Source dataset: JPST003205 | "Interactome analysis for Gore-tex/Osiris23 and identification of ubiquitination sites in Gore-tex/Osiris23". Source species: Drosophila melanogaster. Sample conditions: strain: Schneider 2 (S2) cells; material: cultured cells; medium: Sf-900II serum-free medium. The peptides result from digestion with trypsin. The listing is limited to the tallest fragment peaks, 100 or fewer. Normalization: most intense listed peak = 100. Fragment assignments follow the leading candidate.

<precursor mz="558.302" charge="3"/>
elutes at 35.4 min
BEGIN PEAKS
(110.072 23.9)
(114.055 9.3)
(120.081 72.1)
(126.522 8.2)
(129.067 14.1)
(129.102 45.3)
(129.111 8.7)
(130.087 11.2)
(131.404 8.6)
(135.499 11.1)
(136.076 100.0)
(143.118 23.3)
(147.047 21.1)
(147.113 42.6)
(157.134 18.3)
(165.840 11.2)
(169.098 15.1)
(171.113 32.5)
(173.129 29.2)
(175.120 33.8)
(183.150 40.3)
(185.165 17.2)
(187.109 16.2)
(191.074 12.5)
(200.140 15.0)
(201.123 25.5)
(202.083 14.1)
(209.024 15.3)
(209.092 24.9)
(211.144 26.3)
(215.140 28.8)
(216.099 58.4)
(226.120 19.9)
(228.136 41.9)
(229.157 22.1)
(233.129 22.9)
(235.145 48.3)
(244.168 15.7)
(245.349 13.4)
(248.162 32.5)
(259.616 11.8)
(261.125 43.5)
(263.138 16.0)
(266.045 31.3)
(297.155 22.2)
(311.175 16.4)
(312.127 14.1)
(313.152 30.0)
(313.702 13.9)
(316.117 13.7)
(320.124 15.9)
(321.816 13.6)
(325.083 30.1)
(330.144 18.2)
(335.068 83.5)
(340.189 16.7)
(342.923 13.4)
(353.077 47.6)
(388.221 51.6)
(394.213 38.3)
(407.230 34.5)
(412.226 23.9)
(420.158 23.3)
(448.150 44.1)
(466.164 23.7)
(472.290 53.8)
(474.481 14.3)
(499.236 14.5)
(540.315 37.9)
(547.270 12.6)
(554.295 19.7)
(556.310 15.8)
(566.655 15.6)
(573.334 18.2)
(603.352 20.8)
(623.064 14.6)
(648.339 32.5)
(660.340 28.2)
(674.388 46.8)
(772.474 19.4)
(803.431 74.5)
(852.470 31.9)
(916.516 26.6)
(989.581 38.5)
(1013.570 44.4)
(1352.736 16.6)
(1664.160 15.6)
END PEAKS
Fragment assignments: y1+ +R = 175.12 | y4+ +PIS = 472.29 | y5+ +T = 573.33 | y6+ +T = 674.39 | y7+ +E = 803.43 | y8+ +I = 916.52 | y9+ +P = 1013.57 | b2+ +TN = 216.10 | b6+ = 660.34 | y4-NH3++ = 228.14 | y5-NH3+ = 556.31 | b8-H2O+ = 852.47 | int. PIE = 340.19 | Y immonium = 136.08
Match: TNAPYIPIETTPISR (0.99)
Modified residues: none | Cleavages seen: 8 of 14 | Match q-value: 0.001 | Protein match: Eukaryotic translation initiation factor 4G1, isoform B (eIF4G1, A8DZ29) | Neutral mass: 1671.884 Da | Order taken from the database: T1-N2, A3-I6, P12-S14